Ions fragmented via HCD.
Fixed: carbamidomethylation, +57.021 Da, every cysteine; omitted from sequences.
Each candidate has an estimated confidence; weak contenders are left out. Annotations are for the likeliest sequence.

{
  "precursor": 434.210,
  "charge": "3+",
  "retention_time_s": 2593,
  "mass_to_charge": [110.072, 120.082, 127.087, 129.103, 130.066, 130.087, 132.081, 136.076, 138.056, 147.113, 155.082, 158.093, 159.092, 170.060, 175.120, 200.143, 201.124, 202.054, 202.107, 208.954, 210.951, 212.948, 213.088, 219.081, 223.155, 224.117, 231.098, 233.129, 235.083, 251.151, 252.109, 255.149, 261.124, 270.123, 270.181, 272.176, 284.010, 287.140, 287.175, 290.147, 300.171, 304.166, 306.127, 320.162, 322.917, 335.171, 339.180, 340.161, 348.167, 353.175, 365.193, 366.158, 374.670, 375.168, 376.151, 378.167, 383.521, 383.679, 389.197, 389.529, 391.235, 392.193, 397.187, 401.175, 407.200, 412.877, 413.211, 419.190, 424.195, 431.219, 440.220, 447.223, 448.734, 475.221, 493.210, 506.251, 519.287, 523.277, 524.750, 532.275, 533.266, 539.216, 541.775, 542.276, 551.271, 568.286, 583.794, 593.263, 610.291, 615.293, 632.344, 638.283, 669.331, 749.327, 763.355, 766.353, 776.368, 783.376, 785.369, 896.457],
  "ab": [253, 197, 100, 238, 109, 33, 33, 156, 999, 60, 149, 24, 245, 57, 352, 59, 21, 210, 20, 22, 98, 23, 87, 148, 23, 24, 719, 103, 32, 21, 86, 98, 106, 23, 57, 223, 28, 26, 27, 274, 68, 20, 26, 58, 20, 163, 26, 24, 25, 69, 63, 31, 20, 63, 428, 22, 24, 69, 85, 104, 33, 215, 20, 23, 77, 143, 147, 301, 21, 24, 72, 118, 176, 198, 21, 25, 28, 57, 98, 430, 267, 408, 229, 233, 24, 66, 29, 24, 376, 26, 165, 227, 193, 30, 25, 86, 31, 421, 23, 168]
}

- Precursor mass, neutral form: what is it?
  A neutral mass of 1299.608 Da follows from (m/z − 1.00728) × 3.

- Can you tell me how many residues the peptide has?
  Number of residues: 10.

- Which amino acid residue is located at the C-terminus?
  Arginine, R.

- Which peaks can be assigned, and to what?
  175.120: y1; 290.147: y2; 419.190: y3; 532.275: y4; 669.331: y5; 335.171: y5++; 783.376: y6; 392.193: y6++; 896.457: y7; 448.734: y7++; 541.775: y8++; 615.293: y9++; 219.081: b2; 158.093: y1-NH3; 766.353: y6-NH3; 383.679: y6-NH3++; 440.220: y7-NH3++; 533.266: y8-NH3++; 155.082: b2-CH4SO; 568.286: b5-CH4SO; 412.877: precursor-CH4SO+++; 365.193: internal LNH; 551.271: internal WLNH; 110.072: imm H; 159.092: imm W; 413.211: precursor-CH4SO+++ 13C; 542.276: y8++ 13C

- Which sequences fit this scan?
  AM(ox)WLNHLEDR
Assignment confidence: firm
Could also be: none found